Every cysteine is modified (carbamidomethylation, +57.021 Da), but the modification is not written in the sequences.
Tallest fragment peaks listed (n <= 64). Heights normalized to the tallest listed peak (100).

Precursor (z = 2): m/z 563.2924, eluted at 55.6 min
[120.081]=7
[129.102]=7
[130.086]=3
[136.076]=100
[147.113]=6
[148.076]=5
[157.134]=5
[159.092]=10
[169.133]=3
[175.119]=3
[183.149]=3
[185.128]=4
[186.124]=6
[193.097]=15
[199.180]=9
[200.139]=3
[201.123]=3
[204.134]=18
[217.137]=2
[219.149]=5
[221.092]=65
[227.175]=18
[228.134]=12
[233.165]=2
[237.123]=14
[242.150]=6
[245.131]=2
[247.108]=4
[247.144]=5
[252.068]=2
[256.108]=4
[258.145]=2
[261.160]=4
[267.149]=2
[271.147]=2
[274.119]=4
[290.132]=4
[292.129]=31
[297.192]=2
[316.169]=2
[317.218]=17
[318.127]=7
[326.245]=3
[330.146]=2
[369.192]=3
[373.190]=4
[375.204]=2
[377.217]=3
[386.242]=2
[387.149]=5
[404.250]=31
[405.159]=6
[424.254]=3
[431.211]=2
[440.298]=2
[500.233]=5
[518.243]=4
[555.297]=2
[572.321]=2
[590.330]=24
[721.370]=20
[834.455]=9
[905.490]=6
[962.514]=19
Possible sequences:
- YGALMWSLGK (prob. 99%)
Elemental formula: C53H80N12O13S
Monoisotopic mass: 1124.5689 Da
Precursor error: +1.2 ppm
Share of listed intensity explained: 77%
Cleavages seen: 9 of 9
Observed mass: 1124.570 Da
Order not fixed by the main ion series: none
Fragment matches:
129.102,y1-H2O
130.086,y1-NH3
136.076,Imm-Y
147.113,y1
157.134,int. AL-CO
159.092,Imm-W
185.128,int. AL
186.124,y2-H2O
193.097,a2
201.123,int. SL
204.134,y2
217.137,int. LM-CO
221.092,b2
242.150,int. GAL
245.131,int. LM
258.145,int. SLG
274.119,b3-H2O
290.132,int. MW-CO
292.129,b3
316.169,int. ALM
317.218,y3
318.127,int. MW
373.190,int. GALM
386.242,y4-H2O
387.149,int. MWS-H2O
404.250,y4
405.159,int. MWS
431.211,int. LMW
518.243,b5-H2O
572.321,y5-H2O
590.330,y5
721.370,y6
834.455,y7
905.490,y8
962.514,y9

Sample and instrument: The specimen is from Homo sapiens. Conditions of this sample: clinical group: histologically normal; time: adult; material: monocytes; extract: basic reversed-phase peptide fractionation; method: basic reversed-phase fractionation, LTQ Orbitrap Elite; fraction: 06. The peptide ions were fragmented by HCD.